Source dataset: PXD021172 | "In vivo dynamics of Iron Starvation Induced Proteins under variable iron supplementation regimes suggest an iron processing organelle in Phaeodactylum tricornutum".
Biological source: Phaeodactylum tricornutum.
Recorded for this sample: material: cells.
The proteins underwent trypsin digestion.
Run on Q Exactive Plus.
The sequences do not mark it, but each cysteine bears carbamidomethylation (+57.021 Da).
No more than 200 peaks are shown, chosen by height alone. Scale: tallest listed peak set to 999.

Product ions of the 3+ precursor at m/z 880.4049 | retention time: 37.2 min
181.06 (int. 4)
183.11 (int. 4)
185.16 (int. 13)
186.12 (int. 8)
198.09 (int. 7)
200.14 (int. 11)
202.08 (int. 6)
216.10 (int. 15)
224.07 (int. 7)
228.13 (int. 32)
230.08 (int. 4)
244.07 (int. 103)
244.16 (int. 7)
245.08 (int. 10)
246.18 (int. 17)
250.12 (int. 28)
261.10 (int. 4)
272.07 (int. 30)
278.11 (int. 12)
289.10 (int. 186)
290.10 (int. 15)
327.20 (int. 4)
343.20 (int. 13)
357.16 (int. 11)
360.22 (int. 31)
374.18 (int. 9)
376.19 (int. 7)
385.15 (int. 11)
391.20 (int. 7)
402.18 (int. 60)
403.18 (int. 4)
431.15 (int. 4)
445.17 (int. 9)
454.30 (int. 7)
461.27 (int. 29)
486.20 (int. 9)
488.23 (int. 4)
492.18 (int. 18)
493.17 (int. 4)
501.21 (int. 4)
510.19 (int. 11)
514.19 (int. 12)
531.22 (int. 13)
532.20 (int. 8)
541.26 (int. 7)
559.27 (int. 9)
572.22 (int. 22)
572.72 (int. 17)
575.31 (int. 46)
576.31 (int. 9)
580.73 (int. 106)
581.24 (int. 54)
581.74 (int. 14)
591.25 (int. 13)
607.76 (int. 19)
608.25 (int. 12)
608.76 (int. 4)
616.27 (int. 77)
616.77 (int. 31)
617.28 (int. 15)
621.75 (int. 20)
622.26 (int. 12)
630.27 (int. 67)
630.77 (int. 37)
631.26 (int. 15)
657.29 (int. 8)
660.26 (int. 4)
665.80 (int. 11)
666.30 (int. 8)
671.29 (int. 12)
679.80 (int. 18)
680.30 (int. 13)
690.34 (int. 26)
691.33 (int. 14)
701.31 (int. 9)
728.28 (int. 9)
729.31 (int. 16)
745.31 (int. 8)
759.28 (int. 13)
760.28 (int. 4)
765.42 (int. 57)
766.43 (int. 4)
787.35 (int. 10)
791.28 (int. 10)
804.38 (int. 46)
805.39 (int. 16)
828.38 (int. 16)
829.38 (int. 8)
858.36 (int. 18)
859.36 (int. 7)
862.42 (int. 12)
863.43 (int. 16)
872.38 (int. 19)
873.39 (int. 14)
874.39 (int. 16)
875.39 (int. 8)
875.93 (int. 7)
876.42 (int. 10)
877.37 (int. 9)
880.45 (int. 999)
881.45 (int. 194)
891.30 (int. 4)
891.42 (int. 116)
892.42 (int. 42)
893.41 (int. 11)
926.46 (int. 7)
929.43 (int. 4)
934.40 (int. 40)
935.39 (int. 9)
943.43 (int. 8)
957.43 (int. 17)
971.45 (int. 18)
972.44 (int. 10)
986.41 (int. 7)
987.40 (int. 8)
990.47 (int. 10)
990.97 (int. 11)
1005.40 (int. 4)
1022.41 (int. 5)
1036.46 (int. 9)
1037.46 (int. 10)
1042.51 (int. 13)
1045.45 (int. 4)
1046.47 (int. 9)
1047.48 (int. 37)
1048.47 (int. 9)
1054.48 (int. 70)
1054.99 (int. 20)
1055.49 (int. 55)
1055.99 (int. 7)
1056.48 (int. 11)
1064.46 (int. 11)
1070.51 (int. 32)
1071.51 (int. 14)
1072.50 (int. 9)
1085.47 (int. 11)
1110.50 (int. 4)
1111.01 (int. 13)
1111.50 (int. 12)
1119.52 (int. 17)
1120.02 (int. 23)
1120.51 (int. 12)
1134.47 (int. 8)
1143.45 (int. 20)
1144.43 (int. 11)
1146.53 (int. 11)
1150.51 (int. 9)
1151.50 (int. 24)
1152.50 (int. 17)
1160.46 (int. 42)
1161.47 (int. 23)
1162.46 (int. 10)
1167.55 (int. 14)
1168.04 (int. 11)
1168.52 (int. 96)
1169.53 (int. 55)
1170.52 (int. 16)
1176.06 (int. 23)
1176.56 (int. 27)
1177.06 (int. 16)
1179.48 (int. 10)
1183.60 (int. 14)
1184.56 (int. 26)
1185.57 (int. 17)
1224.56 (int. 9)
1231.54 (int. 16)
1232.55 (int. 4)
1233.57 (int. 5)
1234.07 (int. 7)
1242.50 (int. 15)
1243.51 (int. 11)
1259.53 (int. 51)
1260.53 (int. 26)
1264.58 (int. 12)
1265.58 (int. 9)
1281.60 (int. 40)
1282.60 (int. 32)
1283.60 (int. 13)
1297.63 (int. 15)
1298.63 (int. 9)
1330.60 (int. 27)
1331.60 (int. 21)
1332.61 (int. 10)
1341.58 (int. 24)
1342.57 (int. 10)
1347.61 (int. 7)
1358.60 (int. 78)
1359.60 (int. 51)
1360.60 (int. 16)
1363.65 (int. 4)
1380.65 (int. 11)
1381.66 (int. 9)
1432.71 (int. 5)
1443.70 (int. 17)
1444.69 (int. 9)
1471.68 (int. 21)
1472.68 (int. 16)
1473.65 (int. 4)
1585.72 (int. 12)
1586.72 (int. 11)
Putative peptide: (carb)-MNLEENDRDVVINYSNDNTNVK (outside chance)
Observed mass: 2638.193 Da
Matched peaks:
internal NT-H2O 198.09
internal NL-CO 200.14
internal SN 202.08
internal NT 216.10
internal NL 228.13
internal ND 230.08
y2 246.18
internal NY-CO 250.12
a2 261.10
b2-NH3 272.07
internal NY 278.11
b2 289.10
b2 13C 290.10
internal VIN 327.20
y3-NH3 343.20
y3 360.22
a3 374.18
b3-NH3 385.15
internal INY 391.20
b3 402.18
b3 13C 403.18
internal SNDN 431.15
internal NDNT 445.17
y4 461.27
internal NDRD 501.21
b4-NH3 514.19
b4 531.22
b9-NH3 2+ 572.22
b9-NH3 2+ 13C 572.72
y5 575.31
y5 13C 576.31
b9 2+ 580.73
b9 2+ 13C 581.24
b9 2+ 13C2 581.74
b10-NH3 2+ 621.75
b10-NH3 2+ 13C 622.26
b10 2+ 630.27
b10 2+ 13C 630.77
b5 660.26
b11-NH3 2+ 671.29
b11 2+ 679.80
b11 2+ 13C 680.30
y6 690.34
y7-NH3 787.35
y7 804.38
y7 13C 805.39
precursor-H2O 3+ 874.39
y15 2+ 875.93
y8 891.42
y8 13C 892.42
y8 13C2 893.41
y17 2+ 990.47
y17 2+ 13C 990.97
y9-H2O 1036.46
y9-NH3 1037.46
y18-NH3 2+ 1046.47
y9 1054.48
y9 13C 1055.49
y9 13C2 1056.48
y19-NH3 2+ 1111.01
y19 2+ 1119.52
y19 2+ 13C 1120.02
y10-H2O 1150.51
y10-NH3 1151.50
y10-NH3 13C 1152.50
b9 1160.46
b9 13C 1161.47
y20-NH3 2+ 1167.55
y20-NH3 2+ 13C 1168.04
y10 1168.52
y10 13C 1169.53
y10 13C2 1170.52
y20 2+ 1176.06
y20 2+ 13C 1176.56
y20 2+ 13C2 1177.06
y21-NH3 2+ 1224.56
b10-NH3 1242.50
b10-NH3 13C 1243.51
b10 1259.53
b10 13C 1260.53
y11-NH3 1264.58
y11-NH3 13C 1265.58
y11 1281.60
y11 13C 1282.60
y11 13C2 1283.60
a11 1330.60
a11 13C 1331.60
a11 13C2 1332.61
b11-NH3 1341.58
b11-NH3 13C 1342.57
b11 1358.60
b11 13C 1359.60
b11 13C2 1360.60
y12-NH3 1363.65
b12 1471.68
b12 13C 1472.68
b13 1585.72
b13 13C 1586.72